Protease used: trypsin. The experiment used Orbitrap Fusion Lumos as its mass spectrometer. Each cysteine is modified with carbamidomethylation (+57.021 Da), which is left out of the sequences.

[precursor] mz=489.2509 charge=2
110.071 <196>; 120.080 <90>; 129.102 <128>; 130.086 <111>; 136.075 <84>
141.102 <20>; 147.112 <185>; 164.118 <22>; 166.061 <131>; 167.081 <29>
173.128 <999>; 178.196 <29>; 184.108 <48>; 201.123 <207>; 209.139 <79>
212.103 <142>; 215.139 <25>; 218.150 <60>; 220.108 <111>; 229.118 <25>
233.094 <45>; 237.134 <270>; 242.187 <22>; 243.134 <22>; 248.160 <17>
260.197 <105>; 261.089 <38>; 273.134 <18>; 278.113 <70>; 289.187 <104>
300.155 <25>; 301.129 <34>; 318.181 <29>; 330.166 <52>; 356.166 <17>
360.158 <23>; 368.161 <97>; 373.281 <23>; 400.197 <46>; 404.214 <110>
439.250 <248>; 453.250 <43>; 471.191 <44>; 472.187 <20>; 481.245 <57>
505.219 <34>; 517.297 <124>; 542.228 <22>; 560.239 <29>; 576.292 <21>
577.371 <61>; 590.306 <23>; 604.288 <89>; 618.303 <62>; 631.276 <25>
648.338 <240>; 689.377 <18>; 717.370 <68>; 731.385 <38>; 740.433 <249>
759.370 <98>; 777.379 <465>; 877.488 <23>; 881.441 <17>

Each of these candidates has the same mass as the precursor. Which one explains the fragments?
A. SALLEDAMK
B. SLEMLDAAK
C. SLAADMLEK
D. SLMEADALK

Answer: B (SLEMLDAAK). In terms of matched b and y ions, the counts are 1 for A, 9 for B, 3 for C and 5 for D.

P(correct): 0.99
Matched peaks: 147.11 is y1; 218.15 is y2; 289.19 is y3; 404.21 is y4; 517.30 is y5; 648.34 is y6; 777.38 is y7; 201.12 is b2; 330.17 is b3; 129.10 is y1-H2O; 130.09 is y1-NH3; 759.37 is y7-H2O; 173.13 is a2; 215.14 is LE-CO internal; 229.12 is LD internal; 233.09 is EM-CO internal; 243.13 is LE internal; 261.09 is EM internal; 300.16 is LDA internal; 360.16 is MLD internal